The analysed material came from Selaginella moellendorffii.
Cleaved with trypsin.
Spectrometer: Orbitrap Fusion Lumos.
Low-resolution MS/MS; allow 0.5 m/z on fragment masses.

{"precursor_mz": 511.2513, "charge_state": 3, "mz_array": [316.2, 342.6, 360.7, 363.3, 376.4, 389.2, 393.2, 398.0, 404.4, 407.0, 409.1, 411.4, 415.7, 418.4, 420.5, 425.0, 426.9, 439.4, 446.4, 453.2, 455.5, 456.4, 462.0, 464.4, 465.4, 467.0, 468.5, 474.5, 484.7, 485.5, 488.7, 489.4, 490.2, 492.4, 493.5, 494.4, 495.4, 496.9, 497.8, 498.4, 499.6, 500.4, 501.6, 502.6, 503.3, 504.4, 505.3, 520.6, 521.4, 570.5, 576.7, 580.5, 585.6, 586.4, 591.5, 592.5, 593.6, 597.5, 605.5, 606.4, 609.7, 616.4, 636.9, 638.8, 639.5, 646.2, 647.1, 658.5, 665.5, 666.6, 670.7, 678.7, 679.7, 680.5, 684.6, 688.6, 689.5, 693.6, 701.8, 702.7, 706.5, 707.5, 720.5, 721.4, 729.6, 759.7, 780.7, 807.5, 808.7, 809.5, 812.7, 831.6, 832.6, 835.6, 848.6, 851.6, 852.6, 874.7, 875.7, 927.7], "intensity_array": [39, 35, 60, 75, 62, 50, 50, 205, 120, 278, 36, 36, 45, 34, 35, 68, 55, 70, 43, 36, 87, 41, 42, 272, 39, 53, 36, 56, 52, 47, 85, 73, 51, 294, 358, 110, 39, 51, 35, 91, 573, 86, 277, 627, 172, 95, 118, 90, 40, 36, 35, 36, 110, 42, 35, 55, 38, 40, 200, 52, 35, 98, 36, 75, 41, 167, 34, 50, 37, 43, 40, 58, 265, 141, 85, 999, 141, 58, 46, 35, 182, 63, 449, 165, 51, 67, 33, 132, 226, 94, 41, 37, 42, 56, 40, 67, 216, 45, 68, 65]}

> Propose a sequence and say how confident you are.
GVVHFGSQDLESEK
Estimated probability: 0.99
Lower-ranked matches: none found

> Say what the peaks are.
688.6 -> y12++, 720.5 -> y6+, 492.4 -> y4+, 407.0 -> b8++, 464.4 -> b9++, 398.0 -> b8-H2O++, 605.5 -> y5+, 721.4 -> y6+ isotope, 585.6 -> b11++, 455.5 -> b9-H2O++, 684.6 -> b7+ or b13-H2O++, 363.3 -> y3+, 606.4 -> y5+ isotope, 812.7 -> b8+, 848.6 -> y7+, 597.5 -> b6+

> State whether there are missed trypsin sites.
No missed sites.